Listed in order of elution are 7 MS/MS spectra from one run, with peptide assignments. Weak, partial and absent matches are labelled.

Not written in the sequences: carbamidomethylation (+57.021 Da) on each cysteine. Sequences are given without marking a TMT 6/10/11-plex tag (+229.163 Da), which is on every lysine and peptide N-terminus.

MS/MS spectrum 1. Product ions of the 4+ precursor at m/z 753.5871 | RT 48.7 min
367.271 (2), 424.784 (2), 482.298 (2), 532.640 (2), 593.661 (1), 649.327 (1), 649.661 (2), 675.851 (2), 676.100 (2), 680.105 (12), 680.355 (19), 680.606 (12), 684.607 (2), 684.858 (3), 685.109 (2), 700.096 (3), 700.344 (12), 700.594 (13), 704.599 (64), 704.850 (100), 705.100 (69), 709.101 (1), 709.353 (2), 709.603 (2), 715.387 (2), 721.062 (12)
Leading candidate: DNVS[Phospho]NES[Phospho]NS[Phospho]KCDDDKK
Posterior probability: 0.55
Peaks accounted for: 367.271 is y2++; 424.784 is y3++; 482.298 is y4++; 532.640 is y7+++

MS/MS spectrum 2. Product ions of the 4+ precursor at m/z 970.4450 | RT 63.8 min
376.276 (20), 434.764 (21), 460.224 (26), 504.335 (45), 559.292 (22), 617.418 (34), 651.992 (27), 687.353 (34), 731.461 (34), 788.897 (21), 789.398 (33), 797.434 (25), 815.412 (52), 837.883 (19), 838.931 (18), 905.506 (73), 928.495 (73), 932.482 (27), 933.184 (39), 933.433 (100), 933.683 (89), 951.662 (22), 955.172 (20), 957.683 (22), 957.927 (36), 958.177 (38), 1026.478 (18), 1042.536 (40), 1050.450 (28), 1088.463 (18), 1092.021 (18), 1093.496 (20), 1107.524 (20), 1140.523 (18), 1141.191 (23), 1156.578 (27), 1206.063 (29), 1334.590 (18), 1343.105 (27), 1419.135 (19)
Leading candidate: N[Deamidated]DVQQINNSQNNNDNYVHQMT[Phospho]NDHNIQK
Posterior probability: 0.90
PTMs: deamidation on N1 and phosphorylation on T21 | Organism: Plasmodium falciparum
Peaks accounted for: 376.276 is y1; 434.764 is y5++; 460.224 is b2; 504.335 is y2; 559.292 is b3; 617.418 is y3; 687.353 is b4; 731.461 is y4; 788.897 is y11-H3PO4++; 789.398 is y11-H3PO4++ isotope; 815.412 is b5; 837.883 is y11++; 928.495 is b6; 1042.536 is b7; 1156.578 is b8

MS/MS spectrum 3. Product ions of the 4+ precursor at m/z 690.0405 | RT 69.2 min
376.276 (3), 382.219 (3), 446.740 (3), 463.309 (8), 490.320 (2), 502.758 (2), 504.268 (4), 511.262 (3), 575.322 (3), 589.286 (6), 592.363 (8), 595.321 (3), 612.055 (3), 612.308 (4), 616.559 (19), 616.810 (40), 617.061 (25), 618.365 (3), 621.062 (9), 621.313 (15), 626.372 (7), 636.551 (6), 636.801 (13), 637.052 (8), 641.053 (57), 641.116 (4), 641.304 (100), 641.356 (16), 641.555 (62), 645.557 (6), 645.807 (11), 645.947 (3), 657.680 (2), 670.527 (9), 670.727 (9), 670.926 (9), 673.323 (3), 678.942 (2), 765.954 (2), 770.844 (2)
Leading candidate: FSYHSRS[Phospho]IS[Phospho]S[Phospho]DEEHYSK
Posterior probability: 0.45
Alternative assignments: FSYHS[Phospho]RSIS[Phospho]S[Phospho]DEEHYSK (confidence 0.10); FS[Phospho]YHSRSIS[Phospho]S[Phospho]DEEHYSK (confidence 0.10)
The doubt is over which residue is modified.
Peaks accounted for (top candidate): 376.276 is y1; 382.219 is y4++; 446.740 is y5++; 463.309 is y2; 504.268 is b6++; 511.262 is y6++; 595.321 is b8-H3PO4++; 626.372 is y3

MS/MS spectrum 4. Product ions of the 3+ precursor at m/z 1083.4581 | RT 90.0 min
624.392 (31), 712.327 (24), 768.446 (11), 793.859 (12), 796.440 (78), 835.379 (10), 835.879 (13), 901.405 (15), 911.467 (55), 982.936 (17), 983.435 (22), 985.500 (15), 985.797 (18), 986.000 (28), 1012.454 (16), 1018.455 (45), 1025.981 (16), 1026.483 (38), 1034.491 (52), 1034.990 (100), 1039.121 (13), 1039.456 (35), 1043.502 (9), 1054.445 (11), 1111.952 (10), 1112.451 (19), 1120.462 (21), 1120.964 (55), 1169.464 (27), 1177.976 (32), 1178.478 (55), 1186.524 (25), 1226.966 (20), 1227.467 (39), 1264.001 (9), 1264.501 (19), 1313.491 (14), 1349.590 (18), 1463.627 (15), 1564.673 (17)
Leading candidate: ENLS[Phospho]LCDHNEYTNYCDN[Deamidated]GDFTK
Posterior probability: 0.90
PTMs: phosphorylation on S4 and deamidation on N17 | Organism: Plasmodium falciparum
Peaks accounted for: 624.392 is y3; 712.327 is b10-H3PO4++; 768.446 is b5-H3PO4; 793.859 is b11-H3PO4++; 796.440 is y5; 901.405 is b13-H3PO4++; 911.467 is y6; 982.936 is b14-H3PO4++; 983.435 is b14-H3PO4++ isotope; 1043.502 is b7-H3PO4; 1054.445 is y15++; 1120.462 is b16-H3PO4++; 1169.464 is b16++; 1177.976 is b17-H3PO4++; 1178.478 is b17-H3PO4++ isotope; 1186.524 is y8; 1226.966 is b17++; 1227.467 is b17++ isotope; 1264.001 is b19-H3PO4++; 1264.501 is b19-H3PO4++ isotope; 1349.590 is y9; 1463.627 is y10; 1564.673 is y11

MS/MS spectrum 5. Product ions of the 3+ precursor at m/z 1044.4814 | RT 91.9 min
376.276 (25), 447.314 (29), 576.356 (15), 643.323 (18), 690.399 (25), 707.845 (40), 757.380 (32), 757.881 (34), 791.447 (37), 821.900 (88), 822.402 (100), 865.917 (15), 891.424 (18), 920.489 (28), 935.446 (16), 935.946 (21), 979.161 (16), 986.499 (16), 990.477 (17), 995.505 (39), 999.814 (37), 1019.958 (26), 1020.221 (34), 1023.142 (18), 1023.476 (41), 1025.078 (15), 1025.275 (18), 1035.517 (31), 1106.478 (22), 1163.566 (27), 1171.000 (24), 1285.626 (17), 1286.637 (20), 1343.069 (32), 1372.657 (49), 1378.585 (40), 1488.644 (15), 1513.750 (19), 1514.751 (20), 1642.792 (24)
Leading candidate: DHISNFNLDEVESS[Phospho]AQDETNEAK picked at isotope +1
Posterior probability: 0.65
Alternative assignments: DHISNFNLDEVES[Phospho]SAQDETNEAK picked at isotope +1 (confidence 0.35)
The doubt is over which residue is modified.
Organism: Plasmodium falciparum
Peaks accounted for (top candidate): 376.276 is y1; 447.314 is y2; 576.356 is y3; 643.323 is b9++; 690.399 is y4; 707.845 is b10++; 757.380 is b11++; 757.881 is b11++ isotope; 791.447 is y5; 821.900 is b12++; 822.402 is b12++ isotope; 920.489 is y6; 935.446 is b15-H3PO4++; 935.946 is b15-H3PO4++ isotope; 1035.517 is y7; 1163.566 is y8; 1488.644 is y11; 1513.750 is b11; 1514.751 is b11 isotope; 1642.792 is b12

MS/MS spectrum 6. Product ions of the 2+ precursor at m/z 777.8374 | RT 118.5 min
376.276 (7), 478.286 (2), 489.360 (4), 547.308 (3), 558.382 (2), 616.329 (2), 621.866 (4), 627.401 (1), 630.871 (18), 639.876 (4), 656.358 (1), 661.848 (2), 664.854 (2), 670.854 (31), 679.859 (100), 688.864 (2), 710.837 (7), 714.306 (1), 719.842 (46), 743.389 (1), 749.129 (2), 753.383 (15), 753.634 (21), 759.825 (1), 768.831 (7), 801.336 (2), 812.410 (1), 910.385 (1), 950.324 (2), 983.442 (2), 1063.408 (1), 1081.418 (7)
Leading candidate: TFS[Phospho]S[Phospho]SS[Phospho]LK
Posterior probability: 0.80
Peaks accounted for: 376.276 is y1; 478.286 is b2; 489.360 is y2; 547.308 is b3-H3PO4; 558.382 is y3-H3PO4; 656.358 is y3; 714.306 is b4-H3PO4; 743.389 is y4; 768.831 is parent-H2O++; 801.336 is b5-H3PO4; 812.410 is y5-H3PO4; 910.385 is y5; 1081.418 is b7-H3PO4

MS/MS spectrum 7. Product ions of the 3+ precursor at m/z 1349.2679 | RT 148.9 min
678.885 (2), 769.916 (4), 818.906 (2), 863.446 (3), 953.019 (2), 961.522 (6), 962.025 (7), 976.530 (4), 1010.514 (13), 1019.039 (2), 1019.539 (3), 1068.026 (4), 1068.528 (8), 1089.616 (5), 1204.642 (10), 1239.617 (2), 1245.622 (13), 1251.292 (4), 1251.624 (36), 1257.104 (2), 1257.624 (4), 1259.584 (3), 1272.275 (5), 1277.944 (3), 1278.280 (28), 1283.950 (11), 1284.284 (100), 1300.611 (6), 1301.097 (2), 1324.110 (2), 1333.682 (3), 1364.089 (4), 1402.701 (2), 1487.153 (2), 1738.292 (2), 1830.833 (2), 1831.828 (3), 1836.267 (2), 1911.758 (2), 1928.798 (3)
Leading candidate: NYINEILDES[Phospho]S[Phospho]EDDGNVINS[Phospho]SYEENKK
Posterior probability: 0.50
Alternative assignments: NYINEILDES[Phospho]S[Phospho]EDDGNVINSS[Phospho]YEENKK (confidence 0.35)
The doubt is over which residue is modified.
Organism: Plasmodium falciparum
Peaks accounted for (top candidate): 769.916 is y9-H3PO4++; 818.906 is y9++; 863.446 is b5; 961.522 is y13-H3PO4++; 962.025 is y13-H3PO4++ isotope; 976.530 is b6; 1010.514 is y13++; 1019.039 is y14-H3PO4++; 1019.539 is y14-H3PO4++ isotope; 1068.026 is y14++; 1068.528 is y14++ isotope; 1089.616 is b7; 1204.642 is b8; 1333.682 is b9; 1402.701 is b10-H3PO4; 1911.758 is b13; 1928.798 is b14-H3PO4

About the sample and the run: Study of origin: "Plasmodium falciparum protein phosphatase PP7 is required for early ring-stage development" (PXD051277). Organism: Plasmodium falciparum 3D7. Saponin-lysed schizont pellets, urea lysis, LysC/trypsin digestion, TMT10plex labelling and pooling, SMOAC (TiO2 then Fe-NTA) phosphopeptide enrichment, basic reversed-phase fractionation; Orbitrap Eclipse with HCD MS2 or SPS-MS3 acquisition. Experimental condition: strain: 3D7 DiCre PP7-HA:loxP; material: schizonts (saponin-lysed parasite pellet); medium: RPMI 1640 with Albumax II in human erythrocytes; extract: SMOAC phosphopeptide enrichment, basic reversed-phase fractionation; tmt channels: vehicle (DMSO) vs rapamycin-induced PP7 disruption, 5 each; fraction: fraction 4. Protease for the digest: trypsin. Acquired on Orbitrap Eclipse with CID.